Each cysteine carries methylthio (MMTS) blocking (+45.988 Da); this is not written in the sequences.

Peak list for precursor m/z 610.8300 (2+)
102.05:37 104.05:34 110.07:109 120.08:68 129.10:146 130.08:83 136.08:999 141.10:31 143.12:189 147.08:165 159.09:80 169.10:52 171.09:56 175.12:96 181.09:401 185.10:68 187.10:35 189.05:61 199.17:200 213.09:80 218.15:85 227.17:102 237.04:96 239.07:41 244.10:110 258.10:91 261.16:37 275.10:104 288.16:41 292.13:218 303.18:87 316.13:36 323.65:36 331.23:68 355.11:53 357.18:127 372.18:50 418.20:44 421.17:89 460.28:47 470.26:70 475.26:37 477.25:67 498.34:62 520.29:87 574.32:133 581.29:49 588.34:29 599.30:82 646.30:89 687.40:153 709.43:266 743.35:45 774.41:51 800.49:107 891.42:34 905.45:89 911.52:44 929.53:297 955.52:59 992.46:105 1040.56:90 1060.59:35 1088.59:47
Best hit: YQEIINEIAK
How sure: confident, 99%
Close rivals: none
Chemical formula: C55H89N13O18
Monoisotopic mass: 1219.6449 Da
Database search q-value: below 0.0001
Taxon: Gallus gallus
Fragment ions: Imm-Y = 136.08; y_8 = 929.53; b_2 = 292.13; y_6 = 687.40; y_5 = 574.32; INE internal = 357.18; y_7 = 800.49; b_2-NH3 = 275.10; y_9-NH3 = 1040.56; b_3 = 421.17; y_9-H2O 2+ = 520.29; y_2 = 218.15; EIIN internal = 470.26; y_3 = 331.23; y_4 = 460.28; y_8-H2O = 911.52; Imm-E = 102.05

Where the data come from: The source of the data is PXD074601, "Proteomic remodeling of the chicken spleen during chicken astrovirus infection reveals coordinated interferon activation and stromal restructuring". The sample was sourced from Gallus gallus. Experimental condition: strain: specific-pathogen-free White Leghorn; material: spleen; time: 4 days post-infection. Digestion of the proteins employed trypsin. Acquisition instrument: Q Exactive.